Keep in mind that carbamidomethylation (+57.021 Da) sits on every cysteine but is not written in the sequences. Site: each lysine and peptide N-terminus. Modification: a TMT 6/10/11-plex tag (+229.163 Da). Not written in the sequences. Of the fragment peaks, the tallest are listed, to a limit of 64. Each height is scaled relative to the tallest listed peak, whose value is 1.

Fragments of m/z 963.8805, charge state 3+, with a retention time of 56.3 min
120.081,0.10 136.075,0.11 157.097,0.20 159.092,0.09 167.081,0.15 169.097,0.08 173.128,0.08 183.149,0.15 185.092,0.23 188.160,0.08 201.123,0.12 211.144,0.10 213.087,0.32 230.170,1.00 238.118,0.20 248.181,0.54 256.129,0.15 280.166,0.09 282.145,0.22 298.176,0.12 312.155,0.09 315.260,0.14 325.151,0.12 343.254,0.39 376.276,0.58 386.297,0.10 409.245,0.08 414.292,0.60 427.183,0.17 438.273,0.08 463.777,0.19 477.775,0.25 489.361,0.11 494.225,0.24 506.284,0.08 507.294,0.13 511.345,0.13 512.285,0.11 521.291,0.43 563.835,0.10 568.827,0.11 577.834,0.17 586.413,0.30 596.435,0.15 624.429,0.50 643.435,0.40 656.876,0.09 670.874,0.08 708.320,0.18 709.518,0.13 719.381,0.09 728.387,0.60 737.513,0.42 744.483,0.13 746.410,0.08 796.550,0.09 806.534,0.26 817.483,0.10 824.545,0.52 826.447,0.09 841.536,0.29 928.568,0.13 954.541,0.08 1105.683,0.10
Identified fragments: 157.097: SP-CO internal, 167.081: SP-H2O internal, 169.097: AP internal, 173.128: LS-CO internal, 183.149: PL-CO internal, 185.092: SP internal, 201.123: LS internal, 211.144: PL internal, 213.087: PD internal, 230.170: tag ion, 238.118: PTG-H2O internal, 256.129: PTG internal, 280.166: LSP-H2O internal, 282.145: SPP internal, 298.176: LSP internal, 312.155: PDV internal, 315.260: a1, 343.254: b1, 376.276: y1, 386.297: a2, 414.292: b2, 427.183: PDVD internal, 489.361: y2, 494.225: PPSPD internal, 511.345: b3, 586.413: y3, 596.435: a4, 624.429: b4, 643.435: y4, 709.518: a5, 737.513: b5, 744.483: y5, 796.550: a6, 806.534: b6-H2O, 824.545: b6, 841.536: y6, 928.568: y7, 1105.683: b9
Best hit: LAPLLSPPSPDVDSTLESPTGPLK (0.99)
Mods: only the fixed ones
Elemental formula: C125[13C]8H219N27[15N]2O41
Theoretical neutral mass: 2888.6152 Da
Explained intensity: 69%
Bonds covered: 14 of 23
Source protein: Inner nuclear membrane protein Man1 (Lemd3, A0A8I6GK62)
Taxon: Rattus norvegicus
Order taken from the database: P7-S9, P10-E17

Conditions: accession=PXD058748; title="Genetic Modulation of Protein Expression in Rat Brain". In terms of species, the sample is from Rattus norvegicus. Sample conditions: material: whole brain. Protease used: trypsin. Mass spectrometer Orbitrap Fusion, fragmentation HCD.